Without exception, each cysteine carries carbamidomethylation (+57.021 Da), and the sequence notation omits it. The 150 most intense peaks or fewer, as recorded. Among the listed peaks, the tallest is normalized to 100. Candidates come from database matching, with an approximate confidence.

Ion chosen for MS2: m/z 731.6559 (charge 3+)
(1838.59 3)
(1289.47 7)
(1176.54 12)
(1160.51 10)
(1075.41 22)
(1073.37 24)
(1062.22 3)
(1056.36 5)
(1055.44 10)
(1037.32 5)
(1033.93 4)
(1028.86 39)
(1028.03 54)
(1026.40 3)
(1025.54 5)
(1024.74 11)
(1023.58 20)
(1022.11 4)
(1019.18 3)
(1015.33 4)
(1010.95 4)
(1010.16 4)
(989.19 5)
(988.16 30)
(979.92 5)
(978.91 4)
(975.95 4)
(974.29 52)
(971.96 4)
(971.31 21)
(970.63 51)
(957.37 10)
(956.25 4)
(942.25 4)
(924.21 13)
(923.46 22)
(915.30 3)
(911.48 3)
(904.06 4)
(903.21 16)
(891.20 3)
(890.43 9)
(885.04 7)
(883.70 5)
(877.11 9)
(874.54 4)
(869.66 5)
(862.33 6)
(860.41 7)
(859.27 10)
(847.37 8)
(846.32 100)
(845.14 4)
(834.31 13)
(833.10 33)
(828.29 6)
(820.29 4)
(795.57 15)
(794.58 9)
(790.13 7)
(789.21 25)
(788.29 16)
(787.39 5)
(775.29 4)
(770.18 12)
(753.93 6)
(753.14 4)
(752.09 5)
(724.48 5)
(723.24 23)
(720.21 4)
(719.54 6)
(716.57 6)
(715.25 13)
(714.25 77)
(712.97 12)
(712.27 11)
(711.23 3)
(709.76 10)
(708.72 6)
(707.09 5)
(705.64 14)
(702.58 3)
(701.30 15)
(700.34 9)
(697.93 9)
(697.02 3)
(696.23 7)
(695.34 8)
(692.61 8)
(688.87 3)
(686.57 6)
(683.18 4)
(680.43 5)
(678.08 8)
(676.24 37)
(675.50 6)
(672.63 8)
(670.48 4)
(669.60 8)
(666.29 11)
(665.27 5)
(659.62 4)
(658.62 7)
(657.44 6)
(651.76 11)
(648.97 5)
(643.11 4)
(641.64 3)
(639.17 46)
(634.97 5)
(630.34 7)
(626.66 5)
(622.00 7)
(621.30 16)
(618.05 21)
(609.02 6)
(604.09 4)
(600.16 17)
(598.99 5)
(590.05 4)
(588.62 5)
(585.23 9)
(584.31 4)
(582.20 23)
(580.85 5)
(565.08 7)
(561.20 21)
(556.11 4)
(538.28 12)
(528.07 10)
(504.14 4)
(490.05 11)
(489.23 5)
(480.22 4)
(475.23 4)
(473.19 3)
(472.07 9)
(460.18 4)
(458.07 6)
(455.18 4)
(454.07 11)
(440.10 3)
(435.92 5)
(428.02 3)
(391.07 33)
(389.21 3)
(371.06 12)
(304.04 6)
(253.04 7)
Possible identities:
1. HDCDLLREQYEEEQEAK at M+1 (confidence 0.85)
Modifications: only the fixed ones; Monoisotopic mass: 2190.9488 Da; Bonds covered: 10 of 16; Observed mass: 2191.946 Da (M+1 peak)
Annotation:
m/z 253.04: b2
m/z 475.23: y4
m/z 528.07: b4
m/z 584.31: b9^2
m/z 666.29: b10^2
m/z 833.10: y13^2
m/z 859.27: b13^2
m/z 862.33: y7
m/z 890.43: y14^2
m/z 923.46: b14^2
m/z 970.63: y15^2
m/z 988.16: b15^2
m/z 1023.58: b16^2
m/z 1028.03: y16^2

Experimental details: The proteins had been digested by trypsin. Fragmentation by CID. Expect fragment mass errors of up to 0.5 m/z.